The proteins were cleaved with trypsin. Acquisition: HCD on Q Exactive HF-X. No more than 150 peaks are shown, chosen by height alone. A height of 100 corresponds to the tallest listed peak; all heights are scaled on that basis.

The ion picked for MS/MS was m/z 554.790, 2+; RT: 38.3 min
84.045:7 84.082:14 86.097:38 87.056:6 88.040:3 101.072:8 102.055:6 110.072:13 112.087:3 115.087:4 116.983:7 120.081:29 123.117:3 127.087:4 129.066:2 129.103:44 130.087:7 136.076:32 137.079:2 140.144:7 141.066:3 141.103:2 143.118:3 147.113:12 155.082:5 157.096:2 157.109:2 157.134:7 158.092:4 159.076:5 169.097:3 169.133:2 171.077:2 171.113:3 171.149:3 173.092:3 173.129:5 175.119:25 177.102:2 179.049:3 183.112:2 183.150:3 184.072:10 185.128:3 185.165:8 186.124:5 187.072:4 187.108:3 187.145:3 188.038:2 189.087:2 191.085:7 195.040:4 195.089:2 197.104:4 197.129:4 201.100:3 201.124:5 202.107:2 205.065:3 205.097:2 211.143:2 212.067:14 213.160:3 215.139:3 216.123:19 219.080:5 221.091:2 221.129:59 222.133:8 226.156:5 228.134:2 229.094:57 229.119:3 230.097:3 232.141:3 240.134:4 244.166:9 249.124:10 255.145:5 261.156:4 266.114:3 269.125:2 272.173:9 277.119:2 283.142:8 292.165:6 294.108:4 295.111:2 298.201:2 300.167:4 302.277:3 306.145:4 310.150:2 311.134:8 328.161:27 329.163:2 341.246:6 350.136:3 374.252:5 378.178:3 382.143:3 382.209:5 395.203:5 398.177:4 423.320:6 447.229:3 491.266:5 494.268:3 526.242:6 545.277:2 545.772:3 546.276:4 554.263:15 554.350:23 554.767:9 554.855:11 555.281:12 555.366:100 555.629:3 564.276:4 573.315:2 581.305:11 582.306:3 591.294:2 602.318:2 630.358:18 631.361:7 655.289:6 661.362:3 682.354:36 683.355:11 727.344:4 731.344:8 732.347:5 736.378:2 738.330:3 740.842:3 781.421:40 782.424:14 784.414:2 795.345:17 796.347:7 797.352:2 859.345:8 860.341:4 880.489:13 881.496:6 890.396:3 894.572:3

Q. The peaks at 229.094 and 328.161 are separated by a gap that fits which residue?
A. Gap: 99.067 | Match: valine (V) | Residue mass: 99.068

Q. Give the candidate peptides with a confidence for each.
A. NNVVTSVYGR
Estimated probability: 99%
Other possibilities: nothing close

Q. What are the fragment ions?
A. 87.056: a(1)+ | 112.087: R-NH3 immonium | 136.076: Y immonium | 137.079: Y immonium iso1 | 157.109: y(1)-H2O+ | 158.092: y(1)-NH3+ | 175.119: y(1)+ | 201.100: a(2)+ | 212.067: b(2)-NH3+ | 229.094: b(2)+ | 230.097: b(2)+ iso1 | 232.141: y(2)+ | 300.167: a(3)+ | 310.150: b(3)-H2O+ | 311.134: b(3)-NH3+ | 328.161: b(3)+ | 329.163: b(3)+ iso1 | 378.178: y(3)-NH3+ | 382.209: y(7)-H2O++ | 395.203: y(3)+ | 494.268: y(4)+ | 546.276: parent-NH3++ | 564.276: y(5)-NH3+ | 581.305: y(5)+ | 582.306: y(5)+ iso1 | 682.354: y(6)+ | 683.355: y(6)+ iso1 | 781.421: y(7)+ | 782.424: y(7)+ iso1 | 880.489: y(8)+ | 881.496: y(8)+ iso1

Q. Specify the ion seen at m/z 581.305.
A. The peak at m/z 581.305 comes from y(5)+, that is, the last 5 residues (SVYGR), charge 1+.

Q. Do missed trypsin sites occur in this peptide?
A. No.